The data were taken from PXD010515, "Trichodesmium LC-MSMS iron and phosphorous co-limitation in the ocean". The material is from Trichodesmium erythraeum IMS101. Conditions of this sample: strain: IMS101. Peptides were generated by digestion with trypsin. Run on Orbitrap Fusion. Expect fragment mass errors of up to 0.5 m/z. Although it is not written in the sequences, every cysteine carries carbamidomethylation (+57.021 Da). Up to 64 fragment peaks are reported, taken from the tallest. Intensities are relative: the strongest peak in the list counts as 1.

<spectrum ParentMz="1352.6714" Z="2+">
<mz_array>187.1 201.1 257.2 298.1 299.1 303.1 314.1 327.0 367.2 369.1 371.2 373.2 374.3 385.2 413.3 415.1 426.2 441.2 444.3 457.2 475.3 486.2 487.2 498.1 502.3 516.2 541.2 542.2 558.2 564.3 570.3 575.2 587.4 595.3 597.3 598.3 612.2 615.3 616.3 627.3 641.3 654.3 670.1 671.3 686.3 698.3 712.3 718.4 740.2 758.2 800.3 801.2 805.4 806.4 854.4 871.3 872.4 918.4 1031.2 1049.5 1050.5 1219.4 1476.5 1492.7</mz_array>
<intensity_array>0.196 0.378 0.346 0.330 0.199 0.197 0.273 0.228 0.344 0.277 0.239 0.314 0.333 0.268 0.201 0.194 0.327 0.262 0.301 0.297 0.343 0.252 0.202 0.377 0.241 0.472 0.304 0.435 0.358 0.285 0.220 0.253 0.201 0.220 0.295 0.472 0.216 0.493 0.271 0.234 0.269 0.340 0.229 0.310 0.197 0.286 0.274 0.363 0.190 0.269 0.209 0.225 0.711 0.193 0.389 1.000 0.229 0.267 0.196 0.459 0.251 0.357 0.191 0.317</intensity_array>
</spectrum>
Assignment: AEISDVANAIIDGTDAVMLSNETAVGK - 99%
Mods: none
Formula: C113H190N30O44S
Error: +0.4 ppm
Bonds covered: 16 of 26
Source protein: Pyruvate kinase (Tery_2926, Q110I2)
Position in protein: 298-324
Species: Trichodesmium erythraeum
Residues the ladder does not order: A1-E2, S4-D5, I10-D12, G13-D15, A16-V17, N21-E22, V25-K27
Matched peaks: 303.1 -> y3 +VGK, 374.3 -> y4 +A, 475.3 -> y5 +T, 718.4 -> y7 +NE, 805.4 -> y8 +S, 918.4 -> y9 +L, 1049.5 -> y10 +M, 1219.4 -> y12 +AV, 1492.7 -> y15 +GTD, 201.1 -> b2 +AE, 314.1 -> b3 +I, 516.2 -> b5 +SD, 615.3 -> b6 +V, 686.3 -> b7 +A, 800.3 -> b8 +N, 871.3 -> b9 +A, 187.1 -> y2-NH3, 457.2 -> y5-H2O, 498.1 -> b5-H2O, 597.3 -> b6-H2O, 854.4 -> b9-NH3, 373.2 -> a4, 587.4 -> a6 or y6-NH3, 806.4 -> y8 isotope, 872.4 -> b9 isotope, 1050.5 -> y10 isotope